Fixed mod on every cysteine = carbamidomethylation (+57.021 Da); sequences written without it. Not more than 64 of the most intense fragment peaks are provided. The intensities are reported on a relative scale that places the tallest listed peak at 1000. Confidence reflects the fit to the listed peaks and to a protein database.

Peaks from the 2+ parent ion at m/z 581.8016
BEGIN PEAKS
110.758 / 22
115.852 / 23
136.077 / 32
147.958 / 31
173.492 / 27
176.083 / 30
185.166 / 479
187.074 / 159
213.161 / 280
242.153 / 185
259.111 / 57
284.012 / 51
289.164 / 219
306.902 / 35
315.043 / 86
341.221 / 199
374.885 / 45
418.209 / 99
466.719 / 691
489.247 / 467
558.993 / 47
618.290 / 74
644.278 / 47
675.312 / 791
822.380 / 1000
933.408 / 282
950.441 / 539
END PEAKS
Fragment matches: 289.164 [y2 +NR], 418.209 [y3 +E], 489.247 [y4 +A], 618.290 [y5 +E], 675.312 [y6 +G], 822.380 [y7 +F], 950.441 [y8 +Q], 213.161 [b2 +VL], 341.221 [b3 +Q], 933.408 [y8-NH3], 466.719 [y8-H2O²⁺], 185.166 [a2], 187.074 [int GE], 242.153 [int LQ]
Rank 1: VLQFGEAENR
Chance of being right: 0.99
Calculated monoisotopic mass: 1161.5778 Da
Share of listed intensity explained: 91%
Protein match: Protein mab-21-like 2 (MAB21L2, Q9Y586)
Position in protein: 231-240
Observed mass: 1161.589 Da
Order not fixed by the main ion series: V1-L2, N9-R10

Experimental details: The sample derives from Homo sapiens. The data were collected using HCD fragmentation.